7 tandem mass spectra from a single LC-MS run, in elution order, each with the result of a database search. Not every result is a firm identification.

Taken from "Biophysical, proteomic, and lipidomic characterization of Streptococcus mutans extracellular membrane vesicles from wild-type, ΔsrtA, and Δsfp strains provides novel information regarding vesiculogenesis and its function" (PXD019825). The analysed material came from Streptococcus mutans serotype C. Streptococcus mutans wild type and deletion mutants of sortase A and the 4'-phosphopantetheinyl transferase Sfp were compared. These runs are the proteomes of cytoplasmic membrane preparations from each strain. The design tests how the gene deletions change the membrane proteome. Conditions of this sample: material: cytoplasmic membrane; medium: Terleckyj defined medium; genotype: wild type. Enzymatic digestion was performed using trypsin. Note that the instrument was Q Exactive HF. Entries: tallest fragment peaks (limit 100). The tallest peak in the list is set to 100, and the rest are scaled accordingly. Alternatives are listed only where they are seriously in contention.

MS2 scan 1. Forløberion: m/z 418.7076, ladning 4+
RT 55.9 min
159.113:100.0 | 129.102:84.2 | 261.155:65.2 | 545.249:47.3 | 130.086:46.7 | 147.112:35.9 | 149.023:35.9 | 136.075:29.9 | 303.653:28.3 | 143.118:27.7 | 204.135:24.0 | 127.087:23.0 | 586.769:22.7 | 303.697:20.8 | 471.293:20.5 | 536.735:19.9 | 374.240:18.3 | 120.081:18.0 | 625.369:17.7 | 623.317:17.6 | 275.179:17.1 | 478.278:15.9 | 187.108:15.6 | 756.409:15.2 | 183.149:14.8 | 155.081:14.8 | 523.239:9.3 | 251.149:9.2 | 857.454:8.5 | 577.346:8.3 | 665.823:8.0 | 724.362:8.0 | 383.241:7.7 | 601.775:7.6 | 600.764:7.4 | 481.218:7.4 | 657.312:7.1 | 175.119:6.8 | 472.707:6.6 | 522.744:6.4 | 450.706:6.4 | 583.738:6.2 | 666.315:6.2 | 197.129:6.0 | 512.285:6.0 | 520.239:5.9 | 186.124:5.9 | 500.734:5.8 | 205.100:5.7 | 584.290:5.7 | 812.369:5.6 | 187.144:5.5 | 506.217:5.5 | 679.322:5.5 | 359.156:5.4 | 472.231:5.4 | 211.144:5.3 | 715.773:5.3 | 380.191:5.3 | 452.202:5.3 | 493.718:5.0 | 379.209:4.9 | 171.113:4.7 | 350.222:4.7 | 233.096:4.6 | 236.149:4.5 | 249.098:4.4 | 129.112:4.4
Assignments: no assignments
Proposed peptide: no reliable match
Several fragments fit a peptide of similar m/z: VLHQVAGLTMLEHVK/4 at m/z 419.49, with y1 147.112, y3 383.241, b4 478.278, y4 512.285, b5 577.346, y5 625.369, y6 756.409, y7 857.454

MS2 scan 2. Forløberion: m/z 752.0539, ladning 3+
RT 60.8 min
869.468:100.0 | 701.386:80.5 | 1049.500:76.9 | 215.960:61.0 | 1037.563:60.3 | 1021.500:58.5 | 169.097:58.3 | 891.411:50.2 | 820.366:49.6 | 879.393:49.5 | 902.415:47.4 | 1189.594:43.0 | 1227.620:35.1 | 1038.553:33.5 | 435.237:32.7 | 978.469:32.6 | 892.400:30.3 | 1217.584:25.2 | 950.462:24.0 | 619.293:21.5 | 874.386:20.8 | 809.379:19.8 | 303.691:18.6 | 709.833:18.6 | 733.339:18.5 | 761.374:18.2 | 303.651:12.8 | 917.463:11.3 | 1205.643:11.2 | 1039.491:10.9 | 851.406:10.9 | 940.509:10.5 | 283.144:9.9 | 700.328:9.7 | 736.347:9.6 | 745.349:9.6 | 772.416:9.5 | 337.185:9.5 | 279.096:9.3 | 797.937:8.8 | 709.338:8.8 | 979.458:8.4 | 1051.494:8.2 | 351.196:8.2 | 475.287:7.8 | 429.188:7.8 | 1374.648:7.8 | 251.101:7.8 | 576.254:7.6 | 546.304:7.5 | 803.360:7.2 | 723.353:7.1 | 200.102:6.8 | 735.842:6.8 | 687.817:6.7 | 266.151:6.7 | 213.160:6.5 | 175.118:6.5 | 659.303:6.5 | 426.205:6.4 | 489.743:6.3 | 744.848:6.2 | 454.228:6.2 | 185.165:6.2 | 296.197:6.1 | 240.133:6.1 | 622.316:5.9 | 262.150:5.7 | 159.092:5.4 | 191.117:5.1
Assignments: no assignments
Proposed peptide: no peptide assigned

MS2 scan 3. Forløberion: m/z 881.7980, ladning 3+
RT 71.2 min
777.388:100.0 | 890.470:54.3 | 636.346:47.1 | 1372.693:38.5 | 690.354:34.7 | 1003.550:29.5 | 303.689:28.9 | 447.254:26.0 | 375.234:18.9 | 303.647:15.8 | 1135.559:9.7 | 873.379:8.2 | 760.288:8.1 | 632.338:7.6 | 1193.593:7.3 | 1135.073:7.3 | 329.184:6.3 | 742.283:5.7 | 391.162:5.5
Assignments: no assignments
Proposed peptide: not identified

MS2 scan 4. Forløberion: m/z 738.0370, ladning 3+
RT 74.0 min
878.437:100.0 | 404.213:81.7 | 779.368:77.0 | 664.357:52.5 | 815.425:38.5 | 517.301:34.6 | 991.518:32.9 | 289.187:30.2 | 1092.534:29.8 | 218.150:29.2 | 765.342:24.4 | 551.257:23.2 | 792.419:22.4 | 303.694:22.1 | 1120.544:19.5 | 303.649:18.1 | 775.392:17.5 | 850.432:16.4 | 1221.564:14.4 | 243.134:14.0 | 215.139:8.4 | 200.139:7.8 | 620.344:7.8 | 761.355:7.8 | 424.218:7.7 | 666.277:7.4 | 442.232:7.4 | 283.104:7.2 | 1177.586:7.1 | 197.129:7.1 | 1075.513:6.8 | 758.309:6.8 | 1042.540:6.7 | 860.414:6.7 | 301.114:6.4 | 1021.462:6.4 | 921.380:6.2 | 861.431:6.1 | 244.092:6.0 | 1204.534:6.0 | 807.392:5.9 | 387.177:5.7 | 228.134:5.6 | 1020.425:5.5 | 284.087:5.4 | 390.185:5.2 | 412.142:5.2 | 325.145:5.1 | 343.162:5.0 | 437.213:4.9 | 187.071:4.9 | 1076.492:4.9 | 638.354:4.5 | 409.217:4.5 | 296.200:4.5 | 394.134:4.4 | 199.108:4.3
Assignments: no assignments
Proposed peptide: no reliable match

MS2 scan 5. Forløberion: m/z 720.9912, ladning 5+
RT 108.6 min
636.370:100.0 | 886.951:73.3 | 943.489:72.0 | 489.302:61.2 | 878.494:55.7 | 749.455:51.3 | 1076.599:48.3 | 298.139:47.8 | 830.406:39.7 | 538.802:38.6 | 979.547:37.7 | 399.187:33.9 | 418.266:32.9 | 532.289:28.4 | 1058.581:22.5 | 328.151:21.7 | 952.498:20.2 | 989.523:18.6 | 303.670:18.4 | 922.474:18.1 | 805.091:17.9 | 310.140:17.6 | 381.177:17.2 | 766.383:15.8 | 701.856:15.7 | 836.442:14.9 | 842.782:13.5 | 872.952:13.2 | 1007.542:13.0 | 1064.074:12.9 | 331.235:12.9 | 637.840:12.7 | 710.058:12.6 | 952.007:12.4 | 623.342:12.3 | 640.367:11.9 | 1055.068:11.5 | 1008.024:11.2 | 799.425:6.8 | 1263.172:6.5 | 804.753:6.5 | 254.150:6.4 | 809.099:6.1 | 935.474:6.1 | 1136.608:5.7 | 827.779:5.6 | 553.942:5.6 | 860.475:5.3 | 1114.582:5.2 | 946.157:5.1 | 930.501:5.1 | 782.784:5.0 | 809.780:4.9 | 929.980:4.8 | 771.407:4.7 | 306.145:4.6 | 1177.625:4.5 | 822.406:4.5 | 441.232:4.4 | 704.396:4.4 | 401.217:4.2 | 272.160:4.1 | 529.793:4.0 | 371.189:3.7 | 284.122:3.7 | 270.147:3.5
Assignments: no assignments
Proposed peptide: not identified

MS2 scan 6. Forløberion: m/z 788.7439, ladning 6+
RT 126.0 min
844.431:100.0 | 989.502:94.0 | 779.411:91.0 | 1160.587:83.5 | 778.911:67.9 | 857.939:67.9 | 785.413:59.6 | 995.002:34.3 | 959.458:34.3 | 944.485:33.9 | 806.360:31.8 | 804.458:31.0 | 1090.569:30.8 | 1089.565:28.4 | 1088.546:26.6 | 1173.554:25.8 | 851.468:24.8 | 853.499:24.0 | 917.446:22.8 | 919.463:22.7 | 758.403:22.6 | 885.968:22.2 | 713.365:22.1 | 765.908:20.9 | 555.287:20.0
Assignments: no assignments
Proposed peptide: no reliable match

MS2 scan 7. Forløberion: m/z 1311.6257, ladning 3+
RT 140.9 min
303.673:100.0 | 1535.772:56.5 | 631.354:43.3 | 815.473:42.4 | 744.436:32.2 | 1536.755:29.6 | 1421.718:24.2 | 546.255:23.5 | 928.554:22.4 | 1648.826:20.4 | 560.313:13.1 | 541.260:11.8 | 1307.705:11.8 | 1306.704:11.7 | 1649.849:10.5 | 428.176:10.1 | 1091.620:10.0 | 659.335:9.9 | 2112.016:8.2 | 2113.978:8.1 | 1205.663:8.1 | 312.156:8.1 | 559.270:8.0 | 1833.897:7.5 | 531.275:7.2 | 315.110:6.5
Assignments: no assignments
Proposed peptide: none found